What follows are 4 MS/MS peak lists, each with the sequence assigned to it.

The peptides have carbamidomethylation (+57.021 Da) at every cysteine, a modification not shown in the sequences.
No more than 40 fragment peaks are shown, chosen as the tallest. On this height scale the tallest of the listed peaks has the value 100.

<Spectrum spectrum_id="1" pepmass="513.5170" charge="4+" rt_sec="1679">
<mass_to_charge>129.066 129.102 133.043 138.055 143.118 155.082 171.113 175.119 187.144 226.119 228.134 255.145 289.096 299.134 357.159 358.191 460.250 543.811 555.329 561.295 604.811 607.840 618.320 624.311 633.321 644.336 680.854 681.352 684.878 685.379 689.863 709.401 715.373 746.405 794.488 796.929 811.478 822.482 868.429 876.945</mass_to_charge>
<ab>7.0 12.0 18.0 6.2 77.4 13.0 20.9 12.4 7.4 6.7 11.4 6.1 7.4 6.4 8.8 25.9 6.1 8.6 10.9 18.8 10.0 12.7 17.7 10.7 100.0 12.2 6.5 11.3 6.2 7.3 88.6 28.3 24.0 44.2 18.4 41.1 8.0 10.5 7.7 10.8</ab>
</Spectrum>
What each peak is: 175.119 [y1]; 460.250 [y4]; 644.336 [y6]; 868.429 [y8]; 561.295 [y10++]; 604.811 [y11++]; 633.321 [y12++]; 689.863 [y13++]; 746.405 [y14++]; 796.929 [y15++]; 876.945 [y16++]; 171.113 [b2]; 228.134 [b3]; 255.145 [y2-NH3]; 624.311 [y12-H2O++]; 680.854 [y13-H2O++]; 681.352 [y13-NH3++]; 143.118 [a2]; 129.066 [int(GA)]; 289.096 [int(GAC)]; 133.043 [Imm-C(cam)]
Best match: GLGACTLLGSPRHSPSTSPR [99%]

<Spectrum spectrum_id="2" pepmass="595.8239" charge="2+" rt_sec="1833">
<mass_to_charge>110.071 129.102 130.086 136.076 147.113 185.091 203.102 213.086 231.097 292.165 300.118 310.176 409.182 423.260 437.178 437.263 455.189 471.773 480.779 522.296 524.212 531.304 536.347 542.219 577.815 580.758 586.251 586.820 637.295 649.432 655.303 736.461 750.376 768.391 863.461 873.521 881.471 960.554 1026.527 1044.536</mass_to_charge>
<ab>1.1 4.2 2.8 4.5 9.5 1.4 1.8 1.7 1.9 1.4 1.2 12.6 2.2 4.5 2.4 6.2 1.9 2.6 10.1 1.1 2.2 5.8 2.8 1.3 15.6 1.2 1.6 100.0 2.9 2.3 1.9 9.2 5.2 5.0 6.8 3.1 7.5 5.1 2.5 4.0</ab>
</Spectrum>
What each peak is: 147.113 [y1]; 310.176 [y2]; 423.260 [y3]; 536.347 [y4]; 649.432 [y5]; 736.461 [y6]; 873.521 [y7]; 437.263 [y7++]; 960.554 [y8]; 480.779 [y8++]; 531.304 [y9++]; 231.097 [b2]; 455.189 [b4]; 542.219 [b5]; 655.303 [b6]; 768.391 [b7]; 881.471 [b8]; 1044.536 [b9]; 129.102 [y1-H2O]; 130.086 [y1-NH3]; 292.165 [y2-H2O]; 471.773 [y8-H2O++]; 522.296 [y9-H2O++]; 213.086 [b2-H2O]; 300.118 [b3-H2O]; 437.178 [b4-H2O]; 524.212 [b5-H2O]; 637.295 [b6-H2O]; 750.376 [b7-H2O]; 863.461 [b8-H2O]; 1026.527 [b9-H2O]; 203.102 [a2]; 586.820 [precursor-H2O++]; 110.071 [Imm-H]; 136.076 [Imm-Y]
Best match: ETSHSLLLYK [99%]

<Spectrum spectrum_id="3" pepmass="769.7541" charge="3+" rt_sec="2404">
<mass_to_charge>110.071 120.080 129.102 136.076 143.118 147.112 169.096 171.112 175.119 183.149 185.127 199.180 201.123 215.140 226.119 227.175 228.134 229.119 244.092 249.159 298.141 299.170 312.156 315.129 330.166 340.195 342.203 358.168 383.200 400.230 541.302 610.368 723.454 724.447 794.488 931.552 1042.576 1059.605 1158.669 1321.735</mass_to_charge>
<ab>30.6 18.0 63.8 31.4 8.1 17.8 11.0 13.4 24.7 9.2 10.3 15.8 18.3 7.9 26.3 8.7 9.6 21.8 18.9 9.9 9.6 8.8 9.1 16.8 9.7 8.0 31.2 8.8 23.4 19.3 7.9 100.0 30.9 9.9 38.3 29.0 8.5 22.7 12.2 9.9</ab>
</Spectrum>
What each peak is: 175.119 [y1]; 400.230 [y3]; 610.368 [y5]; 723.454 [y6]; 794.488 [y7]; 931.552 [y8]; 1059.605 [y9]; 1158.669 [y10]; 1321.735 [y11]; 383.200 [y3-NH3]; 1042.576 [y9-NH3]; 185.127 [int(AI)]; 201.123 [int(SL)]; 215.140 [int(LT)]; 226.119 [int(PQ)]; 228.134 [int(VQ)]; 229.119 [int(DL)]; 312.156 [int(LTD-H2O)]; 330.166 [int(LTD)]; 110.071 [Imm-H]; 136.076 [Imm-Y]
Best match: VNKDSLTDLYVQHAIPLPQR [90%]

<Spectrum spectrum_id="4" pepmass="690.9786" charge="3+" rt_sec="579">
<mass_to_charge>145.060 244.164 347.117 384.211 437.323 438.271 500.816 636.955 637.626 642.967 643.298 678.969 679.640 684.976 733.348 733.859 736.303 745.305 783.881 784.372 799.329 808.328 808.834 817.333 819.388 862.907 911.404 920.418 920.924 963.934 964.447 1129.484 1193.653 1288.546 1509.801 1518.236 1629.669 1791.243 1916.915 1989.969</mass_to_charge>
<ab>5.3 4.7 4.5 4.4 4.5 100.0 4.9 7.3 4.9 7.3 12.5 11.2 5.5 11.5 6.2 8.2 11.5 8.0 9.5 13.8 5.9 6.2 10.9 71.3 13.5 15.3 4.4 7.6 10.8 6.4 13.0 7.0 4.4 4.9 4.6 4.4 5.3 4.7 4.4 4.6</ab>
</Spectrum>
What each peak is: 244.164 [y2]; 438.271 [y4]; 733.348 [y13++]; 819.388 [y15++]; 862.907 [y16++]; 920.418 [y17++]; 963.934 [y18++]; 145.060 [b2]; 347.117 [b4]; 817.333 [b16++]; 911.404 [y17-H2O++]; 808.328 [b16-H2O++]; 684.976 [precursor-H2O+++]; 808.834 [b16-H2O++ M+1]; 920.924 [y17++ M+1]
Best match: GSSDSATSQEHSESKDPPPK [90%]

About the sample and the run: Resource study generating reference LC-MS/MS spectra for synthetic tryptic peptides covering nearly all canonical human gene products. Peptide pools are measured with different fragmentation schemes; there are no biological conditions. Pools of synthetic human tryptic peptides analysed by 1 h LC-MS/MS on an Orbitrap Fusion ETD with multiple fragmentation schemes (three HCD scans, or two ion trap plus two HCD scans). Peptides were fragmented with HCD. These are synthetic peptides, not a digest.